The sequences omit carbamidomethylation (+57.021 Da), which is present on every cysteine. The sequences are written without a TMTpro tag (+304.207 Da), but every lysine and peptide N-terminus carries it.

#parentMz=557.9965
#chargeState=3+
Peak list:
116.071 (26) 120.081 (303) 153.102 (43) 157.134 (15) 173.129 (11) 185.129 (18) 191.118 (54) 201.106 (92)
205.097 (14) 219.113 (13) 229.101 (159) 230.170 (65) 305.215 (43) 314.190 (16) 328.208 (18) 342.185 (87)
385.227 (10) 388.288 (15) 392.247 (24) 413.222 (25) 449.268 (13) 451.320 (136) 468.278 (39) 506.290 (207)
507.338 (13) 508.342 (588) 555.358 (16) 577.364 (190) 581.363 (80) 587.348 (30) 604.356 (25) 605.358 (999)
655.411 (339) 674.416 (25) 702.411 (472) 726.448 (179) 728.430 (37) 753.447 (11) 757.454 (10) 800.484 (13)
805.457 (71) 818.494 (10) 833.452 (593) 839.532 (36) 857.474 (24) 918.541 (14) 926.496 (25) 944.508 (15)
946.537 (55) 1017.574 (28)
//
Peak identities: 451.320 [y1 +K] | 508.342 [y2 +G] | 655.411 [y3 +F] | 328.208 [y3^2+] | 726.448 [y4 +A] | 839.532 [y5 +L] | 392.247 [b1 +S] | 449.268 [b2 +G] | 506.290 [b3 +G] | 605.358 [b4 +V] | 702.411 [b5 +P] | 833.452 [b6 +M] | 946.537 [b7 +L] | 1017.574 [b8 +A] | 587.348 [b4-H2O] | 577.364 [a4] | 674.416 [a5] | 805.457 [a6] | 918.541 [a7] | 157.134 [internal-LA-CO] | 185.129 [internal-LA] | 191.118 [internal-AF-CO] | 201.106 [internal-PM-CO] | 205.097 [internal-FG] | 219.113 [internal-AF] | 229.101 [internal-PM] | 342.185 [internal-PML] | 413.222 [internal-PMLA] | 120.081 [imm(F)] | 305.215 [whole tag]
Interpretation: SGGVPMLAFGK (0.99)
Formula: C64[13C]14H128N14[15N]4O19S; Calculated mass: 1670.9675 Da; Precursor mass error: +0.1 ppm; Matched intensity: 91%; Backbone bonds with an ion: 10 of 10; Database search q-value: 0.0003; Residues whose order the peaks leave open: none

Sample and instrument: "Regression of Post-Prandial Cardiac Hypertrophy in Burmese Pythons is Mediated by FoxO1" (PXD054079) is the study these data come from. The analysed material came from Python bivittatus. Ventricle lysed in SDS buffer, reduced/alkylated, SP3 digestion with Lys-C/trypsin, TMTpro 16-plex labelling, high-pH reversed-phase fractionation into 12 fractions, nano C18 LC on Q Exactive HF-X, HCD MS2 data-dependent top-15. Conditions of this sample: material: heart ventricle tissue; mixed: pooled feeding timepoints (TMT multiplex). The digest was prepared with trypsin. The experiment used Q Exactive HF-X as its mass spectrometer. The software merged each recognised isotope cluster into one peak at charge 1.